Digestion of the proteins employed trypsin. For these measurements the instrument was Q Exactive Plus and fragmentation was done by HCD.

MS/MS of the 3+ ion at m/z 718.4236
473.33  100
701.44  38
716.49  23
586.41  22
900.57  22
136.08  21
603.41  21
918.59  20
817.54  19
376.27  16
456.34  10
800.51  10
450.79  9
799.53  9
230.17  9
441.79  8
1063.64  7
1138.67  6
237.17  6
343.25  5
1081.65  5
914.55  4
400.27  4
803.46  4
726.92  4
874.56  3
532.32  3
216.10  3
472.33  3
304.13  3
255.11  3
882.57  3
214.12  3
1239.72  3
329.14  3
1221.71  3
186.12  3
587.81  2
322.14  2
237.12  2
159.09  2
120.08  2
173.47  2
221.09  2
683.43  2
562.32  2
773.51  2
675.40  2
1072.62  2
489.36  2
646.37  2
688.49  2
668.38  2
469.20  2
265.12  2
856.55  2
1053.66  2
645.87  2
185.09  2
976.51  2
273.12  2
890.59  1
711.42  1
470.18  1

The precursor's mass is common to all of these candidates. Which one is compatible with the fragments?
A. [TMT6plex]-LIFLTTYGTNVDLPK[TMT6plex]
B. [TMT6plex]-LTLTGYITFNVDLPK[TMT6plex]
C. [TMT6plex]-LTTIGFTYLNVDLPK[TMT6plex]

A, sequence [TMT6plex]-LIFLTTYGTNVDLPK[TMT6plex]. Ion matches (b and y): 17 for A, 9 for B and 10 for C.

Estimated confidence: 99%
Labelled peaks: y2 = 473.33 | y4 = 701.44 | b4 = 716.49 | y3 = 586.41 | b6-H2O = 900.57 | imm Y = 136.08 | b3 = 603.41 | b6 = 918.59 | b5 = 817.54 | y1 = 376.27 | b2 = 456.34 | y5 = 800.51 | b5-H2O = 799.53 | intact tag = 230.17 | b7-H2O = 1063.64 | b8 = 1138.67 | y2 2+ = 237.17 | b1 = 343.25 | b7 = 1081.65 | y6 = 914.55 | internal TN = 216.10 | internal TYG-H2O = 304.13 | internal GTN-H2O = 255.11 | internal NV = 214.12 | b9 = 1239.72 | internal NVD = 329.14 | b9-H2O = 1221.71 | internal NV-CO = 186.12 | internal TYG = 322.14 | internal TY-CO = 237.12 | imm F = 120.08 | internal YG = 221.09 | y4-H2O = 683.43 | y8 = 1072.62 | a4 = 688.49 | internal TY = 265.12 | internal GTN = 273.12 | a6 = 890.59